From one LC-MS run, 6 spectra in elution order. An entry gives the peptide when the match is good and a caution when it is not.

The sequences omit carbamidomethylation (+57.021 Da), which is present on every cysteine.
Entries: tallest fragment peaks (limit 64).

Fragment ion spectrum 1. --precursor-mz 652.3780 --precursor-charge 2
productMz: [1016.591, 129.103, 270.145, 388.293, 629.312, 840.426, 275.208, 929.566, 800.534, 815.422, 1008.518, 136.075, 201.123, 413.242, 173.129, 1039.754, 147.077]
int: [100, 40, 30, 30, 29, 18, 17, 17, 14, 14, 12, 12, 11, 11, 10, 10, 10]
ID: SSISEDIAIIKK, probability 0.90
Modified residues: none
Molecular formula: C57H102N14O20
Monoisotopic mass: 1302.7395 Da
Intensity explained: 75%
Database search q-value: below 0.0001
Species: Streptococcus mutans
Precursor neutral mass: 1302.741 Da
Marked peaks: 275.208 -> y2, 388.293 -> y3, 800.534 -> y7, 929.566 -> y8, 1016.591 -> y9, 129.103 -> y1-H2O, 270.145 -> b3-H2O, 147.077 -> a2, 173.129 -> internal SI-CO, 201.123 -> internal SI, 413.242 -> internal DIAI

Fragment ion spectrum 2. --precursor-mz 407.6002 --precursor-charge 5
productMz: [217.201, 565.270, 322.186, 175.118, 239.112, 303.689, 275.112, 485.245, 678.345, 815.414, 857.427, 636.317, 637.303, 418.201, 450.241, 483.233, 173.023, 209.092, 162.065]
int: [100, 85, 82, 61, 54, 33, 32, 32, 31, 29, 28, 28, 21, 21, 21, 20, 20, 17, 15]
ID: HTPFFNNYRPQFYFR, probability 0.90
Modified residues: none
Molecular formula: C99H128N26O22
Monoisotopic mass: 2032.9696 Da
Intensity explained: 41%
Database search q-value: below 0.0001
Species: Streptococcus mutans
Precursor neutral mass: 2032.965 Da
Marked peaks: 175.118 -> y1, 322.186 -> y2, 485.245 -> y3, 857.427 -> y6, 239.112 -> b2, 483.233 -> b4, 637.303 -> y9-NH3++

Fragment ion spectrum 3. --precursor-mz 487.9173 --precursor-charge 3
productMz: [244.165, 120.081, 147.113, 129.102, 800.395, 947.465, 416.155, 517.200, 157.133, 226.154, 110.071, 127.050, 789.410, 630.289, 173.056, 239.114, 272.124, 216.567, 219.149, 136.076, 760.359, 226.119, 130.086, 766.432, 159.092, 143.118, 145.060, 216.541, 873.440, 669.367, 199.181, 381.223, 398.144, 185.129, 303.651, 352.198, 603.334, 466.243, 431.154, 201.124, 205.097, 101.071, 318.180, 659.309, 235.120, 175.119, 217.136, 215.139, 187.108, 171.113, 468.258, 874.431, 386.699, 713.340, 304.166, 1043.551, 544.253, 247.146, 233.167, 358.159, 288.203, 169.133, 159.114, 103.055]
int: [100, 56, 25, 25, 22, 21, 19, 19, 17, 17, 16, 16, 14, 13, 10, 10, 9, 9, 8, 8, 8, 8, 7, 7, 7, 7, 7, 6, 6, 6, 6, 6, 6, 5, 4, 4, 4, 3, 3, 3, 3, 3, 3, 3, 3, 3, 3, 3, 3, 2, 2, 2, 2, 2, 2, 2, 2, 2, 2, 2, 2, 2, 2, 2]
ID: GDVFGILTHYDPK, probability 0.99
Modified residues: none
Molecular formula: C68H100N16O20
Monoisotopic mass: 1460.7300 Da
Intensity explained: 63%
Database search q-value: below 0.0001
Species: Streptococcus mutans
Precursor neutral mass: 1460.730 Da
Marked peaks: 147.113 -> y1, 244.165 -> y2, 659.309 -> y5, 760.359 -> y6, 873.440 -> y7, 1043.551 -> y9, 173.056 -> b2, 272.124 -> b3, 129.102 -> y1-H2O, 130.086 -> y1-NH3, 226.154 -> y2-H2O, 145.060 -> a2, 143.118 -> internal GI-CO, 171.113 -> internal GI, 205.097 -> internal FG, 215.139 -> internal LT, 219.149 -> internal VF-CO, 239.114 -> internal TH, 247.146 -> internal VF, 304.166 -> internal VFG, 318.180 -> internal FGI, 352.198 -> internal LTH, 416.155 -> internal HYD, 517.200 -> internal THYD, 110.071 -> Imm-H, 120.081 -> Imm-F, 136.076 -> Imm-Y

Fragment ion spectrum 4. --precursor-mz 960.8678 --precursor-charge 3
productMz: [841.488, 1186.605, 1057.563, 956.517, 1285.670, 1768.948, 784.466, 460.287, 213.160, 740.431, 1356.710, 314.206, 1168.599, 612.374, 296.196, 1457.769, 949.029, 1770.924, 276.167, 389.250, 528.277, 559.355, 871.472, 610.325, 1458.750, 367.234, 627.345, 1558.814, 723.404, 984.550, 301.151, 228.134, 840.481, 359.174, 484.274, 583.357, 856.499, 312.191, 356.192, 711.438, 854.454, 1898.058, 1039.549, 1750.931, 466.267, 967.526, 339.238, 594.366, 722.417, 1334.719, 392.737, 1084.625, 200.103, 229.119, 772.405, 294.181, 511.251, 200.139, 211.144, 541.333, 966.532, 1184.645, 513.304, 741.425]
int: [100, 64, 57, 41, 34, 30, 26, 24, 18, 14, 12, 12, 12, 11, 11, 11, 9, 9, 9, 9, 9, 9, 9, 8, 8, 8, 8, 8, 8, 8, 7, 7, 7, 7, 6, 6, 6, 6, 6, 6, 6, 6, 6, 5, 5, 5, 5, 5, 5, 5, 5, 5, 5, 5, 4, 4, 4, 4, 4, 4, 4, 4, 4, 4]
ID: VLTAQNIMIKPLTTAVETDGPQVALTR, probability 0.99
Modified residues: none
Molecular formula: C126H218N34O40S
Monoisotopic mass: 2879.5790 Da
Intensity explained: 86%
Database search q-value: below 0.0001
Species: Streptococcus mutans
Precursor neutral mass: 2879.582 Da
Marked peaks: 276.167 -> y2, 389.250 -> y3, 460.287 -> y4, 559.355 -> y5, 784.466 -> y7, 392.737 -> y7++, 841.488 -> y8, 956.517 -> y9, 1057.563 -> y10, 1186.605 -> y11, 1285.670 -> y12, 1356.710 -> y13, 1457.769 -> y14, 1558.814 -> y15, 1768.948 -> y17, 949.029 -> y18++, 1184.645 -> y22++, 1334.719 -> y25++, 213.160 -> b2, 314.206 -> b3, 513.304 -> b5, 627.345 -> b6, 740.431 -> b7, 871.472 -> b8, 984.550 -> b9, 1039.549 -> y10-H2O, 1168.599 -> y11-H2O, 1750.931 -> y17-H2O, 296.196 -> b3-H2O, 367.234 -> b4-H2O, 610.325 -> b6-NH3, 722.417 -> b7-H2O, 723.404 -> b7-NH3, 967.526 -> b9-NH3, 200.103 -> internal AQ, 200.139 -> internal NI-CO, 211.144 -> internal PL, 228.134 -> internal NI, 229.119 -> internal VE, 294.181 -> internal PLT-H2O, 301.151 -> internal TAQ, 312.191 -> internal PLT, 339.238 -> internal IKP, 356.192 -> internal QNI, 359.174 -> internal NIM, 484.274 -> internal PLTTA

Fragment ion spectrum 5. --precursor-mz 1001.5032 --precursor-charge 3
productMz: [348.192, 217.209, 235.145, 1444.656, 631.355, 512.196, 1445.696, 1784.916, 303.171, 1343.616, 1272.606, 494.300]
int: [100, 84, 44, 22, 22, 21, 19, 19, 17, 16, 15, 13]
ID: IAYVPDSPDIFLNLTAYEYWHFLSK, probability 0.90
Modified residues: none
Molecular formula: C146H204N30O39
Monoisotopic mass: 3001.4902 Da
Intensity explained: 53%
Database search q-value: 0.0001
Species: Streptococcus mutans
Precursor neutral mass: 3001.488 Da
Marked peaks: 494.300 -> y4, 631.355 -> y5, 1272.606 -> y9, 1343.616 -> y10, 1784.916 -> y14, 348.192 -> b3, 512.196 -> internal PDSPD

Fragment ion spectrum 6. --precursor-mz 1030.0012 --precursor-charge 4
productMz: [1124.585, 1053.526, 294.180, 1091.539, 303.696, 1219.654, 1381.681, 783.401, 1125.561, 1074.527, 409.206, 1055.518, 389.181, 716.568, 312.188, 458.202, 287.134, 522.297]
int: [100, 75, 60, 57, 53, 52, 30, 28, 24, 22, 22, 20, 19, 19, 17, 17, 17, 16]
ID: TGQTYWQLLPLTTTSYGDSPYQSFSAVAGNVNFIDFK, probability 0.60
Precursor neutral mass: 4115.976 Da
Marked peaks: 294.180 -> y2, 409.206 -> y3, 522.297 -> y4, 783.401 -> y6, 1053.526 -> y9, 1124.585 -> y10, 287.134 -> b3, 1091.539 -> b9, 1074.527 -> b9-NH3, 312.188 -> internal PLT, 389.181 -> internal PYQ

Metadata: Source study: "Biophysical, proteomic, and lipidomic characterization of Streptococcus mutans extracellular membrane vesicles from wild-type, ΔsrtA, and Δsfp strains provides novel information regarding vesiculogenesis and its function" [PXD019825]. In terms of species, the sample is from Streptococcus mutans serotype C. Recorded for this sample: material: cytoplasmic membrane; medium: Terleckyj defined medium; genotype: srtA deletion. Digestion of the proteins employed trypsin. MS used: Q Exactive HF.